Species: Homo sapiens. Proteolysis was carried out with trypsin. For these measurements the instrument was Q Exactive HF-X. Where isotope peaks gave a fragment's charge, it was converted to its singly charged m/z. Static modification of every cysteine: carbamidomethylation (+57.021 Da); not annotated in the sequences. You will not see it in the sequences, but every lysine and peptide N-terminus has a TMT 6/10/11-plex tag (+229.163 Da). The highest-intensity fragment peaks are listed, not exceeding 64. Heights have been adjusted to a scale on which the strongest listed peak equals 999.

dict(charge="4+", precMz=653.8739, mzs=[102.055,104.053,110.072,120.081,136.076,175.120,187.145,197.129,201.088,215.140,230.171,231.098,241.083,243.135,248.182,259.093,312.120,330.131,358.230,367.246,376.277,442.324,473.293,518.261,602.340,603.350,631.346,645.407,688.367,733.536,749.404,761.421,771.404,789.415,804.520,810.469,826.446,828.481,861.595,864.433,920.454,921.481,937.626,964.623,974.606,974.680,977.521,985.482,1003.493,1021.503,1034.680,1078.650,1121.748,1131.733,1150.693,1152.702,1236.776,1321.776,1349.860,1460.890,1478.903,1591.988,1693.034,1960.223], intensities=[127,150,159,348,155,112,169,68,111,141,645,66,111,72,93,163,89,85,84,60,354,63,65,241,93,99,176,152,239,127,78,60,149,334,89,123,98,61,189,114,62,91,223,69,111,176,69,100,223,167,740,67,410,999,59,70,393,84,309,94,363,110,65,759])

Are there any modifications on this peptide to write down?
No.

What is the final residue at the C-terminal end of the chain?
Lysine, i.e. K.

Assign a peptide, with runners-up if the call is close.
QCIGTMTIEIDFLQKK - almost certain, 99%

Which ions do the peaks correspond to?
mz,ion
376.277,y1
733.536,y2
861.595,y3
974.680,y4
1121.748,y5
1236.776,y6
1349.860,y7
1478.903,y8
1591.988,y9
1693.034,y10
358.230,b1
518.261,b2
631.346,b3
688.367,b4
789.415,b5
920.454,b6
1021.503,b7
1460.890,y8-H2O
771.404,b5-H2O
1003.493,b7-H2O
603.350,a3
761.421,a5
187.145,int. TI-CO
197.129,int. TI-H2O
215.140,int. TI
243.135,int. IE
102.055,imm E
104.053,imm M
120.081,imm F
230.171,cleaved tag

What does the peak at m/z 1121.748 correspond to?
Peak m/z 1121.748 -> y5: the last 5 residues (FLQKK), charge 1+.